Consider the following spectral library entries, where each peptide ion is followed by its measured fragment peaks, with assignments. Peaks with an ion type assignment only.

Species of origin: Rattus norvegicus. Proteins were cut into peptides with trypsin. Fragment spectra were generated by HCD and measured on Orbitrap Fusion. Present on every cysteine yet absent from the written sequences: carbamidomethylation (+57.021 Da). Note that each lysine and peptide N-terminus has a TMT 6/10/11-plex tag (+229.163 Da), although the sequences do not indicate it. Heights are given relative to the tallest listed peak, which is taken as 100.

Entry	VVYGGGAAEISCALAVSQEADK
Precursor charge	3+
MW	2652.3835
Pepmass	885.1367
mz  I %  ion
133.043  6.2  Imm-C(cam)
136.075  11.0  Imm-Y
201.087  15.5  internal-AE
201.123  5.7  internal-IS
204.080  2.9  internal-CA-CO
230.170  100.0  tag ion
232.075  4.2  internal-CA
240.098  2.8  internal-QE-H2O
248.070  5.4  internal-SC
258.108  4.0  internal-QE
272.124  2.8  internal-AAE
301.244  8.6  a(1)
329.239  16.7  b(1)
345.142  2.7  internal-SQE
345.159  3.8  internal-CAL
376.276  70.5  y(1)
428.307  22.5  b(2)
491.303  17.7  y(2)
562.341  22.6  y(3)
591.372  12.9  b(3)
648.393  7.4  b(4)
673.372  7.0  y(4)-H2O
691.383  16.5  y(4)
705.416  6.3  b(5)
762.435  57.5  b(6)
802.412  6.5  y(5)-NH3
805.477  9.1  a(7)
819.442  6.9  y(5)
833.473  66.2  b(7)
904.510  47.4  b(8)
906.474  30.6  y(6)
1005.548  19.6  y(7)
1033.553  98.9  b(9)
1076.579  9.5  y(8)
1146.636  11.7  b(10)
1215.659  5.7  b(11)-H2O
1233.664  3.4  b(11)
Posterior probability: 0.99

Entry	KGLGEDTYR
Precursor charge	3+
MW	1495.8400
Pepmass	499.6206
mz  I %  ion
136.076  29.2  Imm-Y
158.092  11.8  y(1)-NH3
175.119  40.8  y(1)
230.170  43.5  tag ion
237.123  11.0  internal-TY-CO
265.119  2.4  internal-TY
294.218  6.3  b(1)++
302.098  2.4  internal-GED
321.156  8.9  y(2)-NH3
322.729  7.1  b(2)++
338.182  5.3  y(2)
379.271  8.2  b(3)++
403.146  1.5  internal-GEDT
407.782  11.4  b(4)++
421.220  1.6  y(3)-H2O
422.203  2.9  y(3)-NH3
439.230  52.7  y(3)
472.303  17.7  b(5)++
493.618  1.7  prec-H2O+++
520.811  1.9  b(6)-H2O++
529.816  100.0  b(6)++
537.230  3.5  y(4)-NH3
554.257  10.2  y(4)
571.335  7.7  b(7)-H2O++
580.340  18.4  b(7)++
587.428  2.0  b(1)
683.300  2.6  y(5)
740.320  10.2  y(6)
853.404  3.7  y(7)
910.425  15.6  y(8)
1058.621  2.7  b(6)
Posterior probability: 0.99